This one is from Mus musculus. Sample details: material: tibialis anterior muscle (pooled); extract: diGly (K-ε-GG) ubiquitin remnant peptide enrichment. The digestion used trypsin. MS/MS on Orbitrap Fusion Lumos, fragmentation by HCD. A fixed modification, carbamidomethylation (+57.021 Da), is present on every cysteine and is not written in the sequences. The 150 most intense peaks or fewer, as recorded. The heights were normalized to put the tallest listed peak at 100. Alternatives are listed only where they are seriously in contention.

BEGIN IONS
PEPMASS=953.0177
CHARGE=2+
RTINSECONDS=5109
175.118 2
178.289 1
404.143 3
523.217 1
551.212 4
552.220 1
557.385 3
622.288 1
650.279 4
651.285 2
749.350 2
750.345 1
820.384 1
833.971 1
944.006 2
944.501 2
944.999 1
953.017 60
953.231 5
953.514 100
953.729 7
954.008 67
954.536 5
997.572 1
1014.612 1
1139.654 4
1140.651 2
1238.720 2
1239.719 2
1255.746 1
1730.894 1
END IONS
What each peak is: 175.118 is y1; 404.143 is b3; 523.217 is a4; 551.212 is b4; 552.220 is b4 iso1; 557.385 is y4; 622.288 is a5; 650.279 is b5; 651.285 is b5 iso1; 749.350 is b6; 820.384 is b7; 944.006 is prec-H2O++; 944.501 is prec-H2O++ iso1; 944.999 is prec-H2O++ iso2; 953.017 is prec++; 953.514 is prec++ iso1; 954.008 is prec++ iso2; 997.572 is y8-NH3; 1139.654 is y10-NH3; 1140.651 is y10-NH3 iso1; 1238.720 is y11-NH3; 1239.719 is y11-NH3 iso1; 1255.746 is y11; 1730.894 is b15
Peptide: (-17.03)-QEYFVVAATLQDIIRR (0.99)
PTMs: cyclisation to pyroglutamate on the N-terminus | Calculated monoisotopic mass: 1904.0156 Da | Precursor mass error: +2.8 ppm | Matched intensity: 92% | Backbone bonds with an ion: 7 of 15 | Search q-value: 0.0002